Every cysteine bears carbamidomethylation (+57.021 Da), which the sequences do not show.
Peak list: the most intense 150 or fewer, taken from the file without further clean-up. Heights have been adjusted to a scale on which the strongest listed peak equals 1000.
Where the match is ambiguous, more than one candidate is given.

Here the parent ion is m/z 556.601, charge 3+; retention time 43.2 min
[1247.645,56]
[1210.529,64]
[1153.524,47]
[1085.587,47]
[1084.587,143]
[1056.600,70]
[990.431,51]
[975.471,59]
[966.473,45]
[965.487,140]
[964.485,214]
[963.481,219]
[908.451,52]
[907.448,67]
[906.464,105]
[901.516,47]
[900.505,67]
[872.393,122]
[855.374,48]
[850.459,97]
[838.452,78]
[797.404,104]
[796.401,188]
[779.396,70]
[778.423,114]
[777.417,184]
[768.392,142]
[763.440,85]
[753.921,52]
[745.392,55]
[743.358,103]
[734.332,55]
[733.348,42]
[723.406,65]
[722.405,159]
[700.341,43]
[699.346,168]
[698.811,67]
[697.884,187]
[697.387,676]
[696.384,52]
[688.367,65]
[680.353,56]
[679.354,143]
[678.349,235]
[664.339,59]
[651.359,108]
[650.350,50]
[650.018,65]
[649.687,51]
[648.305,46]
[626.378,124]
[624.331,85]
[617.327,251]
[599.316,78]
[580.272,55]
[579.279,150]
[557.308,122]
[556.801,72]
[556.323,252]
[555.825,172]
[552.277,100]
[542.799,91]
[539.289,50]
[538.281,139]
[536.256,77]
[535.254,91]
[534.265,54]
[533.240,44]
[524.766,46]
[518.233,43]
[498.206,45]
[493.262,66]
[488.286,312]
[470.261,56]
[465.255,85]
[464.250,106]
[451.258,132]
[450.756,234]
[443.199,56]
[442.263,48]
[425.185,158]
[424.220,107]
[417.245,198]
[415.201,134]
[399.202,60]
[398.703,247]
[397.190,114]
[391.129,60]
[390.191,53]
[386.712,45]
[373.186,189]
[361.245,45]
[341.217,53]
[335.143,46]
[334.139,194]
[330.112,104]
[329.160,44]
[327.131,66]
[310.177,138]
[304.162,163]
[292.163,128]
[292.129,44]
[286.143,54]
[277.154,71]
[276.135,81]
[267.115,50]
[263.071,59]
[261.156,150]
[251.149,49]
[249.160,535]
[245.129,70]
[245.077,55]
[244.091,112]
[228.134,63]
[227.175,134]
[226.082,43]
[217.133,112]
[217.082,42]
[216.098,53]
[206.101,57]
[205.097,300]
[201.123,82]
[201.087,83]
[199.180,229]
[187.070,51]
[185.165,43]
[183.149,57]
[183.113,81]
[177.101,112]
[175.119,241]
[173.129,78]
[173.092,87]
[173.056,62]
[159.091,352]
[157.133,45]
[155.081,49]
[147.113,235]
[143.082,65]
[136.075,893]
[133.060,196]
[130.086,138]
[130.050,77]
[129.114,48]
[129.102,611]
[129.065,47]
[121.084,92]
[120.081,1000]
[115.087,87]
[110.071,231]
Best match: LLNETGDEPFQYKN
Estimated confidence: firm, 99%
PTMs: none
Chemical formula: C74H110N18O26
Share of listed intensity explained: 25%
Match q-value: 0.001
Observed mass: 1666.781 Da
Specificity: one end was not made by the enzyme
Order taken from the database: T5-D7
Peak annotations:
120.081 immonium F
121.084 immonium F isotope
133.060 y1+
136.075 immonium Y
199.180 a2+
227.175 b2+
261.156 y2+
341.217 b3+
373.186 int PFQ
390.191 y6-NH3++
398.703 y6++
399.202 y6++ isotope
424.220 y3+
442.263 a4+
443.199 y11+++
470.261 b4+
534.265 y4-H2O+
535.254 y4-NH3+
552.277 y4+
699.346 y5+
743.358 b7+
796.401 y6+
797.404 y6+ isotope
855.374 b8-NH3+
872.393 b8+

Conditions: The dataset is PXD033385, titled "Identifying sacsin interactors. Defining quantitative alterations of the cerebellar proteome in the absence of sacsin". The study's record names Homo sapiens and Mus musculus. Recorded for this sample: strain: C57BL/6; material: cerebellum; genotype: Sacs knockout; extract: whole tissue lysate (8 M urea); method: Orbitrap Exploris 480. The sample was digested using trypsin. Acquired with HCD fragmentation.